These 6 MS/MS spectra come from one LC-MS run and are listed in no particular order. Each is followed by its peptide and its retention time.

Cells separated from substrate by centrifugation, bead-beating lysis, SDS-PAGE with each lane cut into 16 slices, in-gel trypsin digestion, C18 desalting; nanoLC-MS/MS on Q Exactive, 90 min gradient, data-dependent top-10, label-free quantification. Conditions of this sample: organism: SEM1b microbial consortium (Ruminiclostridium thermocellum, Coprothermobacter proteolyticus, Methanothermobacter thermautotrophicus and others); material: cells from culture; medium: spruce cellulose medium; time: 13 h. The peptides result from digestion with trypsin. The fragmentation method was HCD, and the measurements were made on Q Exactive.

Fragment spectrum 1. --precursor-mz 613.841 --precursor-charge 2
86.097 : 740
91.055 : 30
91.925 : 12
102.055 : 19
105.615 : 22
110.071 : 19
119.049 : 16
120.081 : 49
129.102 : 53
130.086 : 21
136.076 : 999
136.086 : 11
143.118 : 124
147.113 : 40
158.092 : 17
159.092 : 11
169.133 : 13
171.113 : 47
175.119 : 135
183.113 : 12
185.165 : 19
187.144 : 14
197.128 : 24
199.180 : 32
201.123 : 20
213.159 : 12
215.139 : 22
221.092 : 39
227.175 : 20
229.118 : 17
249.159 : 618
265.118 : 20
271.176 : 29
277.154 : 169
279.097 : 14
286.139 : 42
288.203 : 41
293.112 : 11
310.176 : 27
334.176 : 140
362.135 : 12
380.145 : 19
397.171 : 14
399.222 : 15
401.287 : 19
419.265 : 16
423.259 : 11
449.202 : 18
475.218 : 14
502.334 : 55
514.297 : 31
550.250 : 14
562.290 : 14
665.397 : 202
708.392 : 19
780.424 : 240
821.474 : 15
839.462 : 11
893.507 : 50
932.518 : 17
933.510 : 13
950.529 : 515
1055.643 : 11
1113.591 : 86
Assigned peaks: 147.11 y1, 310.18 y2, 423.26 y3, 708.39 y6, 821.47 y7, 1113.59 y9, 277.15 b2, 129.10 y1-H2O, 130.09 y1-NH3, 249.16 a2, 143.12 internal LG-CO, 171.11 internal LG, 199.18 internal LI-CO, 201.12 internal DL-CO, 227.18 internal LI, 229.12 internal DL, 265.12 internal YE-CO, 286.14 internal LGD, 293.11 internal YE, 399.22 internal LGDL, 86.10 immonium L/I, 102.06 immonium E, 136.08 immonium Y
Peptide call: LYELGDLIYK, probability 90%
Recorded at 38.4 min

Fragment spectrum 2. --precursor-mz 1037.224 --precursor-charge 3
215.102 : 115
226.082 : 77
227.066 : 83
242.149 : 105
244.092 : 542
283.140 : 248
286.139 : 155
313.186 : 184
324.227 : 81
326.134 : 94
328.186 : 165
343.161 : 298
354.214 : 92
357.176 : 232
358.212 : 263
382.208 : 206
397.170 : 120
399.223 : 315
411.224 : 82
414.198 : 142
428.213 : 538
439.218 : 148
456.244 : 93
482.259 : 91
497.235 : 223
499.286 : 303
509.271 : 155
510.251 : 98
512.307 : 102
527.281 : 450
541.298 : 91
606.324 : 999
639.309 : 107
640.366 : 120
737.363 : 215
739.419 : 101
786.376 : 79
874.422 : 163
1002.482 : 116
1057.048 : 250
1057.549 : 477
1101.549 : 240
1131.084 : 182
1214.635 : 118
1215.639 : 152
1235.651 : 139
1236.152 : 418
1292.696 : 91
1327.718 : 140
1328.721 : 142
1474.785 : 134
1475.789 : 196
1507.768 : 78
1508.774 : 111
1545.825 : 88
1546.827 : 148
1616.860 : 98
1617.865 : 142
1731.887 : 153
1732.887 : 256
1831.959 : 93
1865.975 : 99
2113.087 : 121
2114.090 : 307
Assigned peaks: 509.27 y5, 606.32 y6, 737.36 y7, 874.42 y8, 1002.48 y9, 1101.55 y10, 1214.64 y11, 1327.72 y12, 1474.79 y13, 1545.83 y14, 1616.86 y15, 1731.89 y16, 2113.09 y20, 1057.05 y20²⁺, 1235.65 y23²⁺, 313.19 b3, 428.21 b4, 527.28 b5, 640.37 b6, 510.25 b5-NH3, 1475.79 b14-H2O, 1546.83 b15-H2O, 1617.87 b16-H2O, 499.29 a5, 215.10 internal DV, 242.15 internal LQ, 244.09 internal QD, 283.14 internal PAN, 286.14 internal VDA, 324.23 internal LPL, 328.19 internal DVL, 343.16 internal QDV, 357.18 internal LQD, 358.21 internal PLF, 382.21 internal PANV, 456.24 internal LQDV, 497.24 internal PANVD, 1057.55 y20²⁺ isotope, 1215.64 y11 isotope, 1328.72 y12 isotope, 1732.89 y16 isotope
Peptide call: ALQDVLPLFPANVDAAFLIVQHMPGGFTK, probability 99%
Recorded at 69.8 min

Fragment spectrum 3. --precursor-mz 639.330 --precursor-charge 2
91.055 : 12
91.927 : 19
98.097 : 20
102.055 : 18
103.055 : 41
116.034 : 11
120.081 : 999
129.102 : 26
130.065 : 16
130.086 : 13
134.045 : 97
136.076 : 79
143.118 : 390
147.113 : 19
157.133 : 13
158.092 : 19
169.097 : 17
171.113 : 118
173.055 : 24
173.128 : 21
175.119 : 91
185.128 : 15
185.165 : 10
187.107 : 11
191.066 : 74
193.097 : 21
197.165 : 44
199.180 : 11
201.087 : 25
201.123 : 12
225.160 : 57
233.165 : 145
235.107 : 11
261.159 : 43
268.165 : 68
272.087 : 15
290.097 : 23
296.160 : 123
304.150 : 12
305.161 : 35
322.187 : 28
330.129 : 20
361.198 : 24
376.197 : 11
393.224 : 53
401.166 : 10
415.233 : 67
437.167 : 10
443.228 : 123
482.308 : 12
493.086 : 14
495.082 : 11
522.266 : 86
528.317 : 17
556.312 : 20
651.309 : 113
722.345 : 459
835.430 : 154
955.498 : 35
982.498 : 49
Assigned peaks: 175.12 y1, 322.19 y2, 393.22 y3, 522.27 y4, 651.31 y5, 722.35 y6, 835.43 y7, 982.50 y8, 296.16 b3, 443.23 b4, 556.31 b5, 158.09 y1-NH3, 305.16 y2-NH3, 376.20 y3-NH3, 268.17 a3, 415.23 a4, 528.32 a5, 157.13 internal AI-CO, 185.13 internal AI, 201.09 internal AE, 233.17 internal IF-CO, 261.16 internal IF, 330.13 internal AEE, 401.17 internal AEEA, 102.06 immonium E, 120.08 immonium F
Peptide call: (pyro)-QAIFIAEEAFR, probability 99%
Recorded at 59.9 min

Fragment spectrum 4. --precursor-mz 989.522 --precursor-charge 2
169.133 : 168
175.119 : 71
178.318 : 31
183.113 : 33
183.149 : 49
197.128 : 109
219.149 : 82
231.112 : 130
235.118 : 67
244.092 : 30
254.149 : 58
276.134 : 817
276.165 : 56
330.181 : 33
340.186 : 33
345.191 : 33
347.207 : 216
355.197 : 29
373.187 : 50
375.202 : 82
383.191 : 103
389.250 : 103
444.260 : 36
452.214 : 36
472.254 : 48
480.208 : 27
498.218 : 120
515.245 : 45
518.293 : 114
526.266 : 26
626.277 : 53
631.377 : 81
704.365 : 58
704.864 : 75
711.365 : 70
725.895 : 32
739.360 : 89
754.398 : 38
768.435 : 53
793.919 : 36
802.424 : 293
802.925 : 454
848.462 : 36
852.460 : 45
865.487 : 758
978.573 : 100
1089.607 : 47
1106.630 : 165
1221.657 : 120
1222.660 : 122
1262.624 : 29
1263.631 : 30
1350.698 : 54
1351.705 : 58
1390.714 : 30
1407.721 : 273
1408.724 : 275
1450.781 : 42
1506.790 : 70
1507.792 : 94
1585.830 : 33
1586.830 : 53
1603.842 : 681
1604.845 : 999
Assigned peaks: 175.12 y1, 276.17 y2, 389.25 y3, 518.29 y4, 631.38 y5, 768.44 y6, 865.49 y7, 978.57 y8, 1106.63 y9, 1221.66 y10, 1350.70 y11, 1407.72 y12, 704.37 y12²⁺, 1506.79 y13, 1603.84 y14, 802.42 y14²⁺, 276.13 b3, 375.20 b4, 472.25 b5, 848.46 y7-NH3, 1089.61 y9-NH3, 1585.83 y14-H2O, 347.21 a4, 444.26 a5, 169.13 internal VP-CO, 197.13 internal VP, 235.12 internal PH, 244.09 internal DQ, 254.15 internal PVG, 383.19 internal PVGE, 498.22 internal PVGED, 626.28 internal PVGEDQ, 704.86 y12²⁺ isotope, 802.93 y14²⁺ isotope, 1222.66 y10 isotope, 1351.71 y11 isotope, 1408.72 y12 isotope, 1507.79 y13 isotope, 1586.83 y14-H2O isotope, 1604.85 y14 isotope
Peptide call: AGFVPVGEDQLPHLELTR, probability 99%
Recorded at 36.4 min

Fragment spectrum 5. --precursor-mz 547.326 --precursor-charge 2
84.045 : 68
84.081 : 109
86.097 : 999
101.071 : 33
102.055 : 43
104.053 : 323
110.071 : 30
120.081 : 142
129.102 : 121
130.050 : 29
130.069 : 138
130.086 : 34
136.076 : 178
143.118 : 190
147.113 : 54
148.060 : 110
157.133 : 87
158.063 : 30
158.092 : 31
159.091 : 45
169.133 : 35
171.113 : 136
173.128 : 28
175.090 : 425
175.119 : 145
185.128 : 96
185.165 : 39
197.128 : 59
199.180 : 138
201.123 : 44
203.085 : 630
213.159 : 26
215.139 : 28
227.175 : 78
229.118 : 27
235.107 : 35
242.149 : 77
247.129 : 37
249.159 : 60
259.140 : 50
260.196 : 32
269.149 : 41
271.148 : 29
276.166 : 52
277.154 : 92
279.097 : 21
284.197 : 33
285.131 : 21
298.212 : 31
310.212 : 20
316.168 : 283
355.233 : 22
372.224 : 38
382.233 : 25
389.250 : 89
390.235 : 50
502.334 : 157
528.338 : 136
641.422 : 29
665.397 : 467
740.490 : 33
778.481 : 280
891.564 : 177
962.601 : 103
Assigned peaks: 175.12 y1, 276.17 y2, 389.25 y3, 502.33 y4, 665.40 y5, 778.48 y6, 891.56 y7, 962.60 y8, 203.09 b2, 316.17 b3, 158.09 y1-NH3, 259.14 y2-NH3, 372.22 y3-NH3, 175.09 a2, 157.13 internal AL-CO, 185.13 internal AL, 197.13 internal LT-H2O, 199.18 internal LL-CO, 215.14 internal LT, 227.18 internal LL, 249.16 internal LY-CO, 277.15 internal LY, 298.21 internal ALL, 390.24 internal LLY, 86.10 immonium L/I, 104.05 immonium M, 136.08 immonium Y
Peptide call: MALLYLLTR, probability 99%
Recorded at 46.6 min

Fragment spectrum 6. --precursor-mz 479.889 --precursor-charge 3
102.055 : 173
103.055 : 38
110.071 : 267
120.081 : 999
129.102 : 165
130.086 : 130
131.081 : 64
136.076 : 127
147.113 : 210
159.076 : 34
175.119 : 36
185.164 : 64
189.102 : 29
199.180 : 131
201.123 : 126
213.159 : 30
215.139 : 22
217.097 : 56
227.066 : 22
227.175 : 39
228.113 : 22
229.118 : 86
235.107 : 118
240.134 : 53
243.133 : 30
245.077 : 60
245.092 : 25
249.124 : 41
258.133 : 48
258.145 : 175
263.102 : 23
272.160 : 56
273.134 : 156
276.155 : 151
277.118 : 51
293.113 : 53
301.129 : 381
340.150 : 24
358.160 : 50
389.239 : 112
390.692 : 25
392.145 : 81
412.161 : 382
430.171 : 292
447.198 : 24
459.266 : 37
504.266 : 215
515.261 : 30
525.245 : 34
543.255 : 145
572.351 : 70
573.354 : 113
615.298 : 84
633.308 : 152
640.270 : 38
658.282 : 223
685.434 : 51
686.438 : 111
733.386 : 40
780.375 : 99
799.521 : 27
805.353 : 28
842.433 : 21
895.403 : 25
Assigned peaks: 147.11 y1, 276.16 y2, 389.24 y3, 504.27 y4, 633.31 y5, 780.38 y6, 390.69 y6²⁺, 895.40 y7, 301.13 b2, 430.17 b3, 543.26 b4, 658.28 b5, 805.35 b6, 129.10 y1-H2O, 130.09 y1-NH3, 258.15 y2-H2O, 615.30 y5-H2O, 412.16 b3-H2O, 525.25 b4-H2O, 640.27 b5-H2O, 273.13 a2, 515.26 a4, 201.12 internal ID-CO, 215.14 internal EI-CO, 227.07 internal ED-H2O, 229.12 internal ID, 235.11 internal DF-CO, 243.13 internal EI, 245.08 internal ED, 249.12 internal FE-CO, 263.10 internal DF, 277.12 internal FE, 293.11 internal YE, 340.15 internal EID-H2O, 358.16 internal EID, 392.15 internal DFE, 102.06 immonium E, 110.07 immonium H, 120.08 immonium F, 136.08 immonium Y
Peptide call: HYEIDFEDLEK, probability 99%
Recorded at 26.1 min